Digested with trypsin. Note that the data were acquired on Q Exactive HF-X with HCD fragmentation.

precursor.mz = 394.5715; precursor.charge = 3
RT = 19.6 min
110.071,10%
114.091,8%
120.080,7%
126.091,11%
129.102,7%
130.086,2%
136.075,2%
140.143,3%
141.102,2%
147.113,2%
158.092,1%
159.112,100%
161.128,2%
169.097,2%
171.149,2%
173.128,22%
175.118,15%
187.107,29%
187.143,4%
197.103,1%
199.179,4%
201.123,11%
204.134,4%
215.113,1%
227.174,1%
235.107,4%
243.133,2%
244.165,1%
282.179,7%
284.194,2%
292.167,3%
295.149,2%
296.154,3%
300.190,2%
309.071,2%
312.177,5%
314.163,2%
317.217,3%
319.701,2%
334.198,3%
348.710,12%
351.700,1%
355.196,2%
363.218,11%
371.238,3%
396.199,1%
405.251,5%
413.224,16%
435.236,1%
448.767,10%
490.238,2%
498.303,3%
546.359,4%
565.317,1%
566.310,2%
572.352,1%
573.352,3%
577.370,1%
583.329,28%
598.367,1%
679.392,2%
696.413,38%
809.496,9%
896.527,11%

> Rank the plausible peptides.
1. SVVSILK[+42.0106]THR | 99%

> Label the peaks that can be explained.
immonium H 110.071, immonium K(ac)-NH3 126.091, y1-NH3 158.092, a2 159.112, b2-H2O 169.097, int SI-CO 173.128, y1 175.118, b2 187.107, int IL-CO 199.179, int SI 201.123, int IL 227.174, int VSI-H2O 282.179, int LK[+42.0106] 284.194, y4++ 292.167, y2-NH3 295.149, int VSI 300.190, y2 312.177, y5++ 348.710, b4-H2O 355.196, y3-NH3 396.199, y6++ 405.251, y3 413.224, y7++ 448.767, y8++ 498.303, y4-H2O 565.317, y4 583.329, y5-NH3 679.392, y5 696.413, y6 809.496, y7 896.527